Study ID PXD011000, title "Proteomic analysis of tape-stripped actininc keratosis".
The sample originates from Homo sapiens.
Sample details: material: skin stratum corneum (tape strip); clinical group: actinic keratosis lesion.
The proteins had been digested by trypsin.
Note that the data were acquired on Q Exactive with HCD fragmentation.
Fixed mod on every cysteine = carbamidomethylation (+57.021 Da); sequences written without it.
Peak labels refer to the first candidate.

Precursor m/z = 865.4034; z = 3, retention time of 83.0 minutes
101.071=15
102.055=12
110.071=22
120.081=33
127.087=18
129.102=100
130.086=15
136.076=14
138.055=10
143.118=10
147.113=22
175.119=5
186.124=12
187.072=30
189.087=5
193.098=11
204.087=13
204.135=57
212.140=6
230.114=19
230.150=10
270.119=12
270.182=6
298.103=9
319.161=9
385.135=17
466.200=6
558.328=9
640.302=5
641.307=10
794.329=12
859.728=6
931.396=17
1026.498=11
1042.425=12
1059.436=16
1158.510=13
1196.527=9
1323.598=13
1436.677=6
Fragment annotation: 147.113: y1 +K, 204.135: y2 +G, 319.161: y3 +D, 794.329: y6 +QEW[Dioxidation], 931.396: y7 +H, 466.200: y7^2+, 1059.436: y8 +Q, 1158.510: y9 +V, 230.150: b2 +KT, 558.328: b5 +QTV, 1323.598: b12, 1436.677: b13 +L, 129.102: y1-H2O, 130.086: y1-NH3, 186.124: y2-H2O, 1042.425: y8-NH3, 212.140: b2-H2O, 859.728: precursor-NH3^3+, 230.114: int. TQ, 101.071: Imm-Q, 102.055: Imm-E, 110.071: Imm-H, 120.081: Imm-F
Top hit: KTQTVCNFTDGALVQHQEW[Dioxidation]DGK
Match confidence: 0.40
Lower-ranked matches: other (0.60)
Measured neutral mass: 2593.188 Da